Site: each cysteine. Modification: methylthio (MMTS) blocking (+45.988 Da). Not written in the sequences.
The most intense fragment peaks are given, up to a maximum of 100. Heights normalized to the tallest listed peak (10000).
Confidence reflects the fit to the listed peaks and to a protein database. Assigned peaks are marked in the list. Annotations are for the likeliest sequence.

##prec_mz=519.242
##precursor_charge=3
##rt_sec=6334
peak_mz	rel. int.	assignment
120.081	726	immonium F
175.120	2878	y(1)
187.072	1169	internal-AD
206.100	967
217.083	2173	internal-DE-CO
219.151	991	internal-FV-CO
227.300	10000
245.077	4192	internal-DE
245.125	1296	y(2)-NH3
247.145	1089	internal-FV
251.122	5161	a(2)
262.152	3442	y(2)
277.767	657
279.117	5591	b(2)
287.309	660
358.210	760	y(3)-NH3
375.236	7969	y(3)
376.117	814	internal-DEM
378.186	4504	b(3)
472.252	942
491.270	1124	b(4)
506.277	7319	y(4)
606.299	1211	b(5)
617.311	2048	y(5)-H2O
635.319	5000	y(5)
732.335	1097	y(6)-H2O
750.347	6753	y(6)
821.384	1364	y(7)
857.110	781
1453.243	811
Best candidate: MFVLDEADEMLSR - 99%
Mods: none
Elemental formula: C66H106N16O23S2
Calculated monoisotopic mass: 1554.7058 Da
Backbone bonds with an ion: 11 of 12
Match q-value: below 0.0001
Neutral mass: 1554.704 Da

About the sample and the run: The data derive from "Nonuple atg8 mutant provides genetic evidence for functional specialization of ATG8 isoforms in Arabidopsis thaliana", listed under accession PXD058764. The specimen is from Arabidopsis thaliana. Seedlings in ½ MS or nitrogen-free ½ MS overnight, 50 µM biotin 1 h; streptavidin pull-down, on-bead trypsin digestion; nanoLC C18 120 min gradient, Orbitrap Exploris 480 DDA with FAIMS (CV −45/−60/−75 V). Sample conditions: strain: Col-0; material: seedlings, 7-day-old; extract: streptavidin pull-down of biotinylated proteins, on-bead trypsin digest. Protein cleavage by trypsin. Fragmentation was carried out by HCD, with Orbitrap Exploris 480 as the instrument.